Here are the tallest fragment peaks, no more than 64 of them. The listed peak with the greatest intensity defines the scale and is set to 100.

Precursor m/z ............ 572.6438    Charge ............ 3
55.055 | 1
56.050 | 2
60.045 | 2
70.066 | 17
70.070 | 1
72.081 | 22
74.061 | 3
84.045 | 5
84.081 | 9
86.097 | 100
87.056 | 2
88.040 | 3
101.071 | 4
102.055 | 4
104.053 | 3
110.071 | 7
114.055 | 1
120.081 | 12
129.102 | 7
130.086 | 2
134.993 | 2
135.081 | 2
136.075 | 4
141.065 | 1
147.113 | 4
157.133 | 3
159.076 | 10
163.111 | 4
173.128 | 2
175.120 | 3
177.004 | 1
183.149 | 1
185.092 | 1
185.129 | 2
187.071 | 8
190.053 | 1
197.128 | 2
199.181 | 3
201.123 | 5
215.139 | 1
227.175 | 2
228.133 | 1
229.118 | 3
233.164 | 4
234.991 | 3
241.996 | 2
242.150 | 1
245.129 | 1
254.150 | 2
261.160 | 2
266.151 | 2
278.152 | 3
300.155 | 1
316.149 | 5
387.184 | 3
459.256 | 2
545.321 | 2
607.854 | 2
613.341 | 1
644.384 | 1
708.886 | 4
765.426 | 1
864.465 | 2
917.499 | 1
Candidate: DALSDLALHFLNKMK [99%]
Elemental formula: C77H126N20O22S
Intensity explained: 68%
Cleavages seen: 7 of 14
Source protein: T-complex protein 1 subunit delta (CCT4, P50991)
Residues the ladder does not order: D1-A2, L6-L8, H9-K13
Explained peaks:
- imm. S, 60.045
- y_1(2+), 74.061
- imm. K-NH3, 84.081
- imm. L/I, 86.097
- imm. N, 87.056
- a_1, 88.040
- imm. M, 104.053
- imm. H, 110.071
- imm. F, 120.081
- y_1-H2O, 129.102
- y_1-NH3, 130.086
- y_1, 147.113
- internal AL-CO, 157.133
- a_2, 159.076
- internal LS-CO, 173.128
- internal AL, 185.129
- b_2, 187.071
- internal LS, 201.123
- internal LN, 228.133
- internal DL, 229.118
- internal FL-CO, 233.164
- internal FL, 261.160
- y_2, 278.152
- b_3, 300.155
- internal LSD, 316.149
- b_4, 387.184
- y_7(2+), 459.256
- y_10(2+), 607.854
- y_12(2+), 708.886
- y_13(2+), 765.426
- y_7, 917.499

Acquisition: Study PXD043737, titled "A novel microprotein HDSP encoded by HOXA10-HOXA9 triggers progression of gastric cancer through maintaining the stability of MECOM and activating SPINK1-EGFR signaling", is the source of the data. organism=Homo sapiens. For digestion, trypsin was used. MS instrument: Q Exactive HF | fragmentation: HCD.